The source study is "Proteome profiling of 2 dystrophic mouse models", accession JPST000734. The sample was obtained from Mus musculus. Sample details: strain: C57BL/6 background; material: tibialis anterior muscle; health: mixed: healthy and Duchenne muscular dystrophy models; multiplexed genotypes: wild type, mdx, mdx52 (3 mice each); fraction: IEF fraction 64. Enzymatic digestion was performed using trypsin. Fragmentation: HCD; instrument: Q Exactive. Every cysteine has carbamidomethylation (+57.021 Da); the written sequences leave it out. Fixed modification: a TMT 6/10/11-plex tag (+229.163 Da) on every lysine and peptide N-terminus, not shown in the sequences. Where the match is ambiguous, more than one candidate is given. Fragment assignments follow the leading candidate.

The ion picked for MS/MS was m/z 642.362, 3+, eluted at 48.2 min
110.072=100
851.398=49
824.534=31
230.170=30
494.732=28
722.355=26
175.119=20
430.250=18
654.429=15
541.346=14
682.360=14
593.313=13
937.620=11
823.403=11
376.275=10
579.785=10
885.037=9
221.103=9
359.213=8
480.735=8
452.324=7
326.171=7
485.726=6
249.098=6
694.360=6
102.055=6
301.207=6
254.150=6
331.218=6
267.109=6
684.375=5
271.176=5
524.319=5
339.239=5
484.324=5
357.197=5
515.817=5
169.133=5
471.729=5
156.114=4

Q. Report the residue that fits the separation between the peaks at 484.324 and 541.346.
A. The observed gap, 57.022, agrees with the residue mass of glycine (G), 57.021.

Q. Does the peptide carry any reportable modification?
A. None to report.

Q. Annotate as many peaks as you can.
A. 175.12 is y1 +R, 484.32 is y4 +PVI, 541.35 is y5 +G, 271.18 is y5++, 654.43 is y6 +L, 824.53 is y8 +GI, 937.62 is y9 +L, 301.21 is b1 +A, 430.25 is b2 +E, 593.31 is b3 +Y, 722.36 is b4 +E, 851.40 is b5 +E, 494.73 is b6++ +H, 579.79 is b8++ +LG, 524.32 is y5-NH3, 485.73 is b6-H2O++, 694.36 is a4, 823.40 is a5, 249.10 is internal-EH-H2O, 254.15 is internal-GPV, 267.11 is internal-EH, 102.06 is Imm-E, 110.07 is Imm-H, 230.17 is tag ion

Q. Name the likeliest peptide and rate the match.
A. {"AEYEEHLGILGPVIR": 0.99}

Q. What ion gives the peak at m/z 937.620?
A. The peak at m/z 937.620 comes from y9, that is, the last 9 residues (LGILGPVIR), charge 1+.